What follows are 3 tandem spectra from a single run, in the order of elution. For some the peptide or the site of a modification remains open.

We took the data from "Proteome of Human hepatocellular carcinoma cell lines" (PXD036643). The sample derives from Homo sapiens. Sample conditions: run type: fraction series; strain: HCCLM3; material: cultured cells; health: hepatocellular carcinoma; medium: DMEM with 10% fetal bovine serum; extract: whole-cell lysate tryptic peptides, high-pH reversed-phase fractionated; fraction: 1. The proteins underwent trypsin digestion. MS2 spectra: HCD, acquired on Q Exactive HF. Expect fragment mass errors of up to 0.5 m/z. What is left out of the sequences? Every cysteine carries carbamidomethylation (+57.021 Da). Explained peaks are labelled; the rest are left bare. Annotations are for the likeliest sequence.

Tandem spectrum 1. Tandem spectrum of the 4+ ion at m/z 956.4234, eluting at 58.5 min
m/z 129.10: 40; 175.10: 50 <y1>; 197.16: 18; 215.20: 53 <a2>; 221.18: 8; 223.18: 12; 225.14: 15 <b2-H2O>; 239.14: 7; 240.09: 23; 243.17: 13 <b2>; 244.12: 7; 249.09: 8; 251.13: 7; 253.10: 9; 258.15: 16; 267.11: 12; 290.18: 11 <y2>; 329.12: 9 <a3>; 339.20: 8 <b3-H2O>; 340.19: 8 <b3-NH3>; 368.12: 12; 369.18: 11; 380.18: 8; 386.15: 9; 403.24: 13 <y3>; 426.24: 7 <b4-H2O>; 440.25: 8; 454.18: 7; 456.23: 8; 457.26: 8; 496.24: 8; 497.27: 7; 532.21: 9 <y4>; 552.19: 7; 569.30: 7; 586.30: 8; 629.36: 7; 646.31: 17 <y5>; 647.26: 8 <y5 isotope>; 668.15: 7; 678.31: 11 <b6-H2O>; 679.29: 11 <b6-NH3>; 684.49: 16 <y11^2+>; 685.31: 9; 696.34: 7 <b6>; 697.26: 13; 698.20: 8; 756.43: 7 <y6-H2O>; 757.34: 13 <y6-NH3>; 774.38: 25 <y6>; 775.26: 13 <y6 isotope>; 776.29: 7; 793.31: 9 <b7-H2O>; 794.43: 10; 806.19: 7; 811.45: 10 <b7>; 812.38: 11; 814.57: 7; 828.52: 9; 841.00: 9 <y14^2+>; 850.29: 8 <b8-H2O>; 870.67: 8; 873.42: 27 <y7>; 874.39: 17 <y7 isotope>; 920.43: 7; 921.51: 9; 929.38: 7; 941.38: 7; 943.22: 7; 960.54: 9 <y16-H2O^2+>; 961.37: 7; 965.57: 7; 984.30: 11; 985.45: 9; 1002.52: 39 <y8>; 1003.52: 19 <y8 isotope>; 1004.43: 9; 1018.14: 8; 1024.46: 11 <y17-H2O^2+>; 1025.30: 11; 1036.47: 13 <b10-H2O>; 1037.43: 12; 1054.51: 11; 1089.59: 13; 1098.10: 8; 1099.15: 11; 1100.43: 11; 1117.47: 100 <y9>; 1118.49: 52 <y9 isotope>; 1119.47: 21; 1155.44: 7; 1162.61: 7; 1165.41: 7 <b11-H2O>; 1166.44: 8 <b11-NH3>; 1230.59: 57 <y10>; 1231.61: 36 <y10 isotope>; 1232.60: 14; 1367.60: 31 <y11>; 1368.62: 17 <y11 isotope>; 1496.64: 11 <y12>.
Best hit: ELNSN(deam)HDGADETSEKEQQEAIEHIDEVQNEIDR, probability 0.80; alternatively ELN(deam)SNHDGADETSEKEQQEAIEHIDEVQNEIDR, probability 0.15
These differ only in where the modification sits.

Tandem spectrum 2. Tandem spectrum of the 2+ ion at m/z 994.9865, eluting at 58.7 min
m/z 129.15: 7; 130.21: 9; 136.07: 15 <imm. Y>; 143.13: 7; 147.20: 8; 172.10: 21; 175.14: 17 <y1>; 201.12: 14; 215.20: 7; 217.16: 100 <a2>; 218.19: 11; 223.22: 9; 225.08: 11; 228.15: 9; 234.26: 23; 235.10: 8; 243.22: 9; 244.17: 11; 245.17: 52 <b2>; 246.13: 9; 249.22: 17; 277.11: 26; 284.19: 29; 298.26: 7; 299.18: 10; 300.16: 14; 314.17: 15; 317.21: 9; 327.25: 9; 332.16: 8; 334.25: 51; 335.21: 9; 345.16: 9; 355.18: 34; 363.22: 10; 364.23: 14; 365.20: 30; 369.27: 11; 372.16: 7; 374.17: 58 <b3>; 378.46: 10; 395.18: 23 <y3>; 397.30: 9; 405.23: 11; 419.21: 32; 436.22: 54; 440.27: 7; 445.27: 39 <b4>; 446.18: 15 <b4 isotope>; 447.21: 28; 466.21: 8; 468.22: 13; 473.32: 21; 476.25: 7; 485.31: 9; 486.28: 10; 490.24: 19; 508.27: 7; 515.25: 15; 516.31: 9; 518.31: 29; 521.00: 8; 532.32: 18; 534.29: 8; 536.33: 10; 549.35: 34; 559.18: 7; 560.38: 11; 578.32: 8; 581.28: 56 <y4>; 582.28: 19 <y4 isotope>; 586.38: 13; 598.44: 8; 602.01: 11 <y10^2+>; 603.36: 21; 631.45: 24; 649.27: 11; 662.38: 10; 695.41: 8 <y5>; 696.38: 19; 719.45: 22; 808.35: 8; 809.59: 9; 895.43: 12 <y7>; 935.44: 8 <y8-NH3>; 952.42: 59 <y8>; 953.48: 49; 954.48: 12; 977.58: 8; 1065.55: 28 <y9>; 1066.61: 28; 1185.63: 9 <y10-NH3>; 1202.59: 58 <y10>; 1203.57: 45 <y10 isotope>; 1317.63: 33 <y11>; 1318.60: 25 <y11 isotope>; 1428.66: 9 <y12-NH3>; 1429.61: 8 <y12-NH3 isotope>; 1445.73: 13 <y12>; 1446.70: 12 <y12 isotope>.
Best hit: MIEAVQN(deam)HIGSLNWGYR, probability 0.50; alternatively MIEAVQNHIGSLN(deam)WGYR, probability 0.45
These differ only in where the modification sits.

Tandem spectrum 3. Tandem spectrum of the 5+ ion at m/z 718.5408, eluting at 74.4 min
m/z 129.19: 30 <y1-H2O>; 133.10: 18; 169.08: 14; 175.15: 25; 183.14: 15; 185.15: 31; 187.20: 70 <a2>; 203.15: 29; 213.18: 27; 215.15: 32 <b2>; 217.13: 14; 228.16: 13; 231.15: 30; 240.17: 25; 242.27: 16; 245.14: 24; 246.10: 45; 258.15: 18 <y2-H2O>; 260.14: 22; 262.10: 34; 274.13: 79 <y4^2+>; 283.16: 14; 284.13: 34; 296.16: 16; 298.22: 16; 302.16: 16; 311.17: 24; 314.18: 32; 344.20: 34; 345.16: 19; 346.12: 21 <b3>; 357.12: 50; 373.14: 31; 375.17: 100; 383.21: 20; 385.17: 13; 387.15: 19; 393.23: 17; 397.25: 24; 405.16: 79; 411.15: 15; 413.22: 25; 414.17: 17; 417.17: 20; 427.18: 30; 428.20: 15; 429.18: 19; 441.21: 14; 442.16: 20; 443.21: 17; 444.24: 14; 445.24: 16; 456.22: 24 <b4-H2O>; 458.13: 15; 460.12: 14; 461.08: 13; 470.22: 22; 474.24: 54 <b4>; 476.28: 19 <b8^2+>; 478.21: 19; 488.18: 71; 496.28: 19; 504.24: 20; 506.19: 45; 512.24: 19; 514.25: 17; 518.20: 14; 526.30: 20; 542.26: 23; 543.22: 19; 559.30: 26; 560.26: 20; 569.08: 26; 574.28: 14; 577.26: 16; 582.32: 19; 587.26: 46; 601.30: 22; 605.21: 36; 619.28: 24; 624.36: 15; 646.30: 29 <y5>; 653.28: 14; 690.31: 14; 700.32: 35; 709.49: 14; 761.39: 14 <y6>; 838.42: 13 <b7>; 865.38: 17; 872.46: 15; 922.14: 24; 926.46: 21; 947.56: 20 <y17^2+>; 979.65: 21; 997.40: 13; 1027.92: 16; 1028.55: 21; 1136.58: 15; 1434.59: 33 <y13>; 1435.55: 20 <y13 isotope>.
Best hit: DVMQNHLLQMLCLVAMEKPASTN(deam)SDDVRDEK, probability 0.30